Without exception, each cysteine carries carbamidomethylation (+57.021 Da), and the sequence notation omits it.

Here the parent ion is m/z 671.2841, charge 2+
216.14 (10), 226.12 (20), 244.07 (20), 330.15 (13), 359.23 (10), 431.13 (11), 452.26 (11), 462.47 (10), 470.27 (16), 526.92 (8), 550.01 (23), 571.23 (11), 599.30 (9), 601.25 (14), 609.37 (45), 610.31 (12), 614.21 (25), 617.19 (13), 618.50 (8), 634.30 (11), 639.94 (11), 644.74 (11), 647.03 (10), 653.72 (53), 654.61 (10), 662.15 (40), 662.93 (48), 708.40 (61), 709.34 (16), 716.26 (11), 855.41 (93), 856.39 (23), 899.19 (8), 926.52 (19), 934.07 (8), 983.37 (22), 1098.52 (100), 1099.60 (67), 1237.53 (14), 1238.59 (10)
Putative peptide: NEN(+0.98)GAFVM(+15.99)DEAK
Probability: 99%
Molecular formula: C55H84N14O23S | Monoisotopic mass: 1340.5554 Da | Mass error: -1.3 ppm | Neutral mass: 1340.554 Da
Assigned peaks: y10 1098.52 | y7 855.41 | y10 isotope 1099.60 | y6 708.40 | y5 609.37 | prec-H2O++ 662.15 | y11++ 614.21 | y10++ 550.01 | y7 isotope 856.39 | y9 983.37 | b2 244.07 | b2-H2O 226.12 | y8 926.52 | y6 isotope 709.34 | b5-NH3 470.27 | b6-NH3 617.19 | y3-NH3 330.15 | y5 isotope 610.31 | b6 634.30 | b7-NH3 716.26 | b3 359.23 | a2 216.14

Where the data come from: The biological material was derived from Eubacterium limosum. Sample details: strain: ATCC 8486; genome: CP019962.1; material: cells; treatment: gamma-butyrobetaine as growth substrate; dose: 50 mM; medium: defined anaerobic low salt medium. Digestion: trypsin. Measurements were performed with Orbitrap Fusion as the instrument. Low-resolution MS/MS; allow 0.5 m/z on fragment masses.